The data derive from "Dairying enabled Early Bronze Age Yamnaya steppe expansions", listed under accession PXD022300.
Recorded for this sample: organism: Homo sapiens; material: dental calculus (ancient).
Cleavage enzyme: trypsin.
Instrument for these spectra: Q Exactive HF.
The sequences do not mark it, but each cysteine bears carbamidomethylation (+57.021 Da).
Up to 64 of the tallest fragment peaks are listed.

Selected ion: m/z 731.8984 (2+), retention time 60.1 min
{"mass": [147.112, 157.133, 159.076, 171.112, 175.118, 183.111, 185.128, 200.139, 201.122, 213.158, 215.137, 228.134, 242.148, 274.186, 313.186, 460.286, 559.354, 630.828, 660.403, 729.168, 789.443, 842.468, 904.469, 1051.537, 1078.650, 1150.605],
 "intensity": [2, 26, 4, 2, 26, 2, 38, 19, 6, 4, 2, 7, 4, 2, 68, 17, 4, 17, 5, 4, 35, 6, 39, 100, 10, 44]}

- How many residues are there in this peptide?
  Length: 13 residues.

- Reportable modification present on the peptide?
  No reportable modification.

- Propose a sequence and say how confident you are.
  ALQVFDETVSVVR
Estimated confidence: 0.99
Close rivals: none

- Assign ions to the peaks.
  y1	175.118
y2	274.186
y4	460.286
y5	559.354
y6	660.403
y7	789.443
y8	904.469
y9	1051.537
y10	1150.605
b2	185.128
b3	313.186
y11-H2O++	630.828
a2	157.133
TV-H2O internal	183.111
QV-CO internal	200.139
TV internal	201.122
QV internal	228.134
LQ internal	242.148